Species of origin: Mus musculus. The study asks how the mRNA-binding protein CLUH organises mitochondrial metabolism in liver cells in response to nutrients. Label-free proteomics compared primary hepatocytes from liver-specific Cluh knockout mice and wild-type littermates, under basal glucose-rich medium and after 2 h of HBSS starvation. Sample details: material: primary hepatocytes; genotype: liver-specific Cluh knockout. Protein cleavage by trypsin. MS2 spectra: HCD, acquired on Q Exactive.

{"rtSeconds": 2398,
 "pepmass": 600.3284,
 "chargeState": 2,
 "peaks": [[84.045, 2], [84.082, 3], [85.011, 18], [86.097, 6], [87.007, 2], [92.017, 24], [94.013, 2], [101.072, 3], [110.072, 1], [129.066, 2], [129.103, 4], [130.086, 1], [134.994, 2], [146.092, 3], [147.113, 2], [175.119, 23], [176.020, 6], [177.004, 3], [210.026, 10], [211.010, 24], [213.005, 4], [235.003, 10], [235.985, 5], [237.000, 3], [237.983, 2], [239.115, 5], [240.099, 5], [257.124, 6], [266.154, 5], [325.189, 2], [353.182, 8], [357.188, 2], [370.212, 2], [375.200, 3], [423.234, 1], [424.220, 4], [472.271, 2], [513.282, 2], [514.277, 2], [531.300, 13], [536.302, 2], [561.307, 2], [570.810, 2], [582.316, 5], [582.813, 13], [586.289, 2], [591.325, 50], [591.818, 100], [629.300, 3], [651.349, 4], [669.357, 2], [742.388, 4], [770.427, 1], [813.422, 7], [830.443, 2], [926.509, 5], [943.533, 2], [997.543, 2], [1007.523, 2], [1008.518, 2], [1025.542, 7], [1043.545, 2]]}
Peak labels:
84.045	Imm-E-H2O
86.097	Imm-L/I
101.072	a1
175.119	y1
239.115	b2-H2O
240.099	b2-NH3
257.124	b2
353.182	b3-NH3
357.188	y3-H2O
370.212	b3
375.200	y3
423.234	b4-H2O
424.220	b4-NH3
472.271	y8++
513.282	b9++
514.277	y4-NH3
531.300	y4
536.302	y9++
591.325	prec-H2O++
591.818	prec-NH3++
629.300	y5-NH3
651.349	b6-H2O
669.357	b6
742.388	y6-NH3
813.422	y7-NH3
830.443	y7
926.509	y8-NH3
943.533	y8
997.543	a9
1007.523	b9-H2O
1008.518	b9-NH3
1025.542	b9
Sequence: QQIALDRAER
P(correct): 99%
Modified residues: none
Elemental formula: C49H86N18O17
Error: +0.3 ppm
Explained intensity: 63%
Bond coverage: 6 of 9
Protein match: UBX domain-containing protein 4 (Ubxn4, Q8VCH8)
Protein positions: 269-278
Neutral mass: 1198.642 Da
Order not shown by the fragments: A4-D6, A8-E9